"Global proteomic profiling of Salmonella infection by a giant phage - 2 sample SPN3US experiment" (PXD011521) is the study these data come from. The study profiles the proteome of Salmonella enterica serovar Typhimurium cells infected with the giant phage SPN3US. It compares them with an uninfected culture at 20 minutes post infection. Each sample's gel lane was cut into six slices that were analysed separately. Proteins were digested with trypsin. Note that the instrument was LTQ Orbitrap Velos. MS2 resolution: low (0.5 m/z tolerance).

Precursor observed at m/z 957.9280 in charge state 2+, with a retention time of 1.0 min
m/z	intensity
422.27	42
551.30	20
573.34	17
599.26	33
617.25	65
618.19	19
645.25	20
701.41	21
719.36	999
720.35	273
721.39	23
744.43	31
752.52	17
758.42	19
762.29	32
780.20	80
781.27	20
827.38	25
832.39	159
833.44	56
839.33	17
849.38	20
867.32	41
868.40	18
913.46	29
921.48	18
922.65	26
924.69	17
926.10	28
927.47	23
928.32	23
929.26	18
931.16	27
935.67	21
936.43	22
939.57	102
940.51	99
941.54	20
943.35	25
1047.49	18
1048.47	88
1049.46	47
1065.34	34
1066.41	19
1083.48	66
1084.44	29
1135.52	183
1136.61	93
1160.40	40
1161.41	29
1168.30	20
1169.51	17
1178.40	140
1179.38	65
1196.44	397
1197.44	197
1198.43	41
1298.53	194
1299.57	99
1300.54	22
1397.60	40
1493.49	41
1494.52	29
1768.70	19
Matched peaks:
- y3, 422.27
- y4, 551.30
- b6-H2O, 599.26
- b6, 617.25
- b6 isotope, 618.19
- y6-H2O, 701.41
- y6, 719.36
- y6 isotope, 720.35
- b7-H2O, 762.29
- b7, 780.20
- b7 isotope, 781.27
- y7, 832.39
- y7 isotope, 833.44
- b8, 867.32
- b8 isotope, 868.40
- b9-H2O, 936.43
- y8-H2O, 943.35
- y9, 1048.47
- y9 isotope, 1049.46
- b10-H2O, 1065.34
- b10-H2O isotope, 1066.41
- b10, 1083.48
- b10 isotope, 1084.44
- y10, 1135.52
- y10 isotope, 1136.61
- b11-H2O, 1178.40
- b11-H2O isotope, 1179.38
- b11, 1196.44
- b11 isotope, 1197.44
- y11, 1298.53
- y11 isotope, 1299.57
- y12, 1397.60
- b14, 1493.49
- b14 isotope, 1494.52
- b16, 1768.70
Putative peptide: GEESDVYSSEIPAEFQK
Estimated confidence: 99%
Mods: none | Chemical formula: C83H123N19O33 | Explained intensity: 82% | Bonds covered: 9 of 16 | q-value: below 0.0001 | Order not fixed by the main ion series: G1-D5, S9-E10, P12-A13, F15-Q16